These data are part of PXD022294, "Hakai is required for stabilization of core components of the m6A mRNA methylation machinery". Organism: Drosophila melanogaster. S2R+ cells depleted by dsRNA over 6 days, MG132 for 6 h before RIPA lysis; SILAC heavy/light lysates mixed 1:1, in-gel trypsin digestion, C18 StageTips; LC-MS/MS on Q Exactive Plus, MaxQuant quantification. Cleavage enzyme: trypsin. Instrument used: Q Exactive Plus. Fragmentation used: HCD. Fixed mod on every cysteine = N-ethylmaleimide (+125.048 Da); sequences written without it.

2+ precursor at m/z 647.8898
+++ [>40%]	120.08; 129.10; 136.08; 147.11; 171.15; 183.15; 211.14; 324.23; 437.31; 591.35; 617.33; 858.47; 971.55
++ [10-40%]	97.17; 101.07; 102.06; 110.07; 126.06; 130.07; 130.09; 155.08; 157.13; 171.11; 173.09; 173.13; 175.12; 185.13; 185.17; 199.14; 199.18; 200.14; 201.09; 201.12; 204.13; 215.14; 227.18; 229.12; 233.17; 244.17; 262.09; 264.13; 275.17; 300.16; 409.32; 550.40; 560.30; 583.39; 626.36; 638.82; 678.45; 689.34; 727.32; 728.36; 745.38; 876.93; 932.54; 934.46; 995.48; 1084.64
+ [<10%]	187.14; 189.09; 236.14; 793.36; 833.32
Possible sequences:
  LPILLQGPTSAGK (very strong, 99%)
Modified residues: none; Chemical formula: C59H103N15O17; Calculated monoisotopic mass: 1293.7656 Da; Error: -0.5 ppm; Matched intensity: 57%; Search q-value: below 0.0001; Protein's organism: Drosophila melanogaster; Residues the ladder does not order: P8-S10
Peak labels: 129.10 (y1-H2O); 211.14 (b2); 324.23 (b3); 591.35 (y12^2); 971.55 (y10); 858.47 (y9); 617.33 (y7); 183.15 (a2); 147.11 (y1); 437.31 (b4); 728.36 (y8-NH3); 745.38 (y8); 1084.64 (y11); 101.07 (imm Q); 130.09 (y1-NH3); 199.18 (internal-IL-CO); 409.32 (a4); 204.13 (y2); 550.40 (b5); 275.17 (y3); 227.18 (internal-IL); 560.30 (y6); 678.45 (b6); 155.08 (internal-GP); 189.09 (internal-TS)